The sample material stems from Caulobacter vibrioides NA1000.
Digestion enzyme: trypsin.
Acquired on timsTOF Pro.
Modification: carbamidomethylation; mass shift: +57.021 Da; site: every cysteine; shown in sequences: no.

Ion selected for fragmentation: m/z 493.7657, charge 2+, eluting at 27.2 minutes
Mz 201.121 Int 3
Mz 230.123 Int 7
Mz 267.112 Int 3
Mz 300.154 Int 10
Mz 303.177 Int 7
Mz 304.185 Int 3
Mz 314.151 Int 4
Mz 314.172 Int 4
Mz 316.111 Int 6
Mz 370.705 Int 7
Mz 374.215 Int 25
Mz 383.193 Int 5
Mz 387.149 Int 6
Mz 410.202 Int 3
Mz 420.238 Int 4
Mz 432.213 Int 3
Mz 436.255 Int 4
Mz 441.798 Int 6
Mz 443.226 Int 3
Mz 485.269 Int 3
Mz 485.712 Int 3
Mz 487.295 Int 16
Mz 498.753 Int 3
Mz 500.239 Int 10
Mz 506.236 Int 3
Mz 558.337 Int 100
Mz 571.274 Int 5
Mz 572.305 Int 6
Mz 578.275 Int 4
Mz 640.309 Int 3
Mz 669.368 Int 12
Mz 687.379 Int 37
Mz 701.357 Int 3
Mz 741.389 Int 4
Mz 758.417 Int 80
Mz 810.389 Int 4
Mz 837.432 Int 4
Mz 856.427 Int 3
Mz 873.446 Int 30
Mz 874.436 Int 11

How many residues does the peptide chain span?
10 residues in total.

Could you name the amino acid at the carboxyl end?
Arginine [R].

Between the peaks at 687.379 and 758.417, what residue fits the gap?
Here the gap is 71.038, a match for alanine (A) with its residue mass of 71.037.

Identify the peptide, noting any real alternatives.
- IDAEALAAGR - 99%

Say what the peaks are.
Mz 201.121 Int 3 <a(2)>
Mz 230.123 Int 7 <none>
Mz 267.112 Int 3 <none>
Mz 300.154 Int 10 <b(3)>
Mz 303.177 Int 7 <y(3)>
Mz 304.185 Int 3 <none>
Mz 314.151 Int 4 <none>
Mz 314.172 Int 4 <int EAL>
Mz 316.111 Int 6 <none>
Mz 370.705 Int 7 <y(8)-H2O^2+>
Mz 374.215 Int 25 <y(4)>
Mz 383.193 Int 5 <none>
Mz 387.149 Int 6 <int DAEA>
Mz 410.202 Int 3 <none>
Mz 420.238 Int 4 <none>
Mz 432.213 Int 3 <none>
Mz 436.255 Int 4 <none>
Mz 441.798 Int 6 <none>
Mz 443.226 Int 3 <none>
Mz 485.269 Int 3 <none>
Mz 485.712 Int 3 <none>
Mz 487.295 Int 16 <y(5)>
Mz 498.753 Int 3 <none>
Mz 500.239 Int 10 <b(5)>
Mz 506.236 Int 3 <none>
Mz 558.337 Int 100 <y(6)>
Mz 571.274 Int 5 <none>
Mz 572.305 Int 6 <none>
Mz 578.275 Int 4 <none>
Mz 640.309 Int 3 <none>
Mz 669.368 Int 12 <y(7)-H2O>
Mz 687.379 Int 37 <y(7)>
Mz 701.357 Int 3 <none>
Mz 741.389 Int 4 <y(8)-NH3>
Mz 758.417 Int 80 <y(8)>
Mz 810.389 Int 4 <none>
Mz 837.432 Int 4 <none>
Mz 856.427 Int 3 <y(9)-NH3>
Mz 873.446 Int 30 <y(9)>
Mz 874.436 Int 11 <none>

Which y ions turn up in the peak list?
y3, y4, y5, y6, y7, y8 and y9.